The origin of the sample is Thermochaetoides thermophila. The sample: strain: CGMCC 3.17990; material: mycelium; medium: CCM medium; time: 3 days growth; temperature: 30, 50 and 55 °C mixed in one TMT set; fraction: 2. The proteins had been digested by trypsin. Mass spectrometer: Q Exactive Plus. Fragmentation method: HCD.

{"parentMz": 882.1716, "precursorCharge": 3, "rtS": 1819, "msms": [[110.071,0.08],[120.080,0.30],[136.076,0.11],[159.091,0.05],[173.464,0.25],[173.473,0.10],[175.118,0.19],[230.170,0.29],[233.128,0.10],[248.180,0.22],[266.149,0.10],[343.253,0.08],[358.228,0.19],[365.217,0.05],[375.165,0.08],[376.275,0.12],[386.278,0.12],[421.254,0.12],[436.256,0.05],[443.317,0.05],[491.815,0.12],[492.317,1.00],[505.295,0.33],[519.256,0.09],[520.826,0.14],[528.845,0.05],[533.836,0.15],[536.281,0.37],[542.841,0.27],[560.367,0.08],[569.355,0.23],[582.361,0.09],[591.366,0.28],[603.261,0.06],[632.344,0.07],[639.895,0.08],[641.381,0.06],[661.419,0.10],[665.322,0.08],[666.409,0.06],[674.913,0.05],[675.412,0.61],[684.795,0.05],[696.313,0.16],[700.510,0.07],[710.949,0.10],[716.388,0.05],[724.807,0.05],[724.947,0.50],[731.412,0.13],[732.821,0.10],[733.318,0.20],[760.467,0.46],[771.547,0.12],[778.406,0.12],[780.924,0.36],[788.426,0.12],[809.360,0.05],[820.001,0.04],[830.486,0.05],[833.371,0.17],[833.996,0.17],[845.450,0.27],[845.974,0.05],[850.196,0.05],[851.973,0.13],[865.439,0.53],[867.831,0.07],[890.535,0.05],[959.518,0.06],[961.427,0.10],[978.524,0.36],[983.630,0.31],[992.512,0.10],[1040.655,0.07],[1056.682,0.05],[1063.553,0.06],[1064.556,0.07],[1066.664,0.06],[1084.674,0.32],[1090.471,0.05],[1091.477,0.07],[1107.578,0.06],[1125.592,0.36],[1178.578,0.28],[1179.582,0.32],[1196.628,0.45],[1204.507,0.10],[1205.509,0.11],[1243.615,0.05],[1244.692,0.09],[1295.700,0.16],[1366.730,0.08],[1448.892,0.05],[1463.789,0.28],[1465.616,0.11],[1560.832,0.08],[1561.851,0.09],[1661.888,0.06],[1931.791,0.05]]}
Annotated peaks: 175.118 [y1], 536.281 [y4], 665.322 [y5], 778.406 [y6], 865.439 [y7], 978.524 [y8], 1125.592 [y9], 1196.628 [y10], 1295.700 [y11], 1366.730 [y12], 1463.789 [y13], 1560.832 [y14], 780.924 [y14^2], 1661.888 [y15], 343.253 [b1], 700.510 [b2], 771.547 [b3], 386.278 [b3^2], 983.630 [b5], 492.317 [b5^2], 1084.674 [b6], 542.841 [b6^2], 591.366 [b7^2], 639.895 [b8^2], 675.412 [b9^2], 1448.892 [b10], 724.947 [b10^2], 760.467 [b11^2], 833.996 [b12^2], 890.535 [b13^2], 519.256 [y4-NH3], 1107.578 [y9-H2O], 1066.664 [b6-H2O], 533.836 [b6-H2O^2], 582.361 [b7-H2O^2], 666.409 [b9-H2O^2], 1056.682 [a6], 266.149 [int. PPA], 365.217 [int. PPAV], 436.256 [int. PPAVA], 641.381 [int. K[TMT6plex]APD], 120.080 [immonium F], 136.076 [immonium Y], 230.170 [tag ion]
Sequence: [TMT6plex]-IK[TMT6plex]APDTPPAVAFISIEPYTR
Conf.: near certain, 99%
PTMs: a TMT 6/10/11-plex tag on the N-terminus and a TMT 6/10/11-plex tag on K2; Theoretical neutral mass: 2643.5042 Da; Matched intensity: 61%; Bonds covered: 16 of 19; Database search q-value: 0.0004; Protein match: Tr-type G domain-containing protein (CTHT_0037850, G0S877); Protein positions: 481-500; Species: Chaetomium thermophilum; Precursor neutral mass: 2643.493 Da; Residues whose order the peaks leave open: P4-D5, P17-T19
Probable co-eluting peptide: [TMT6plex]-QFPWGFADPYNEQHC[Carbamidomethyl]DFVR (3+), giving 421.254 [y3], 505.295 [b2], 696.313 [y5], 788.426 [b4], 833.371 [y6], 845.450 [b5], 961.427 [y7], 992.512 [b6], 1063.553 [b7], 1090.471 [y8], 1178.578 [b8], 1204.507 [y9]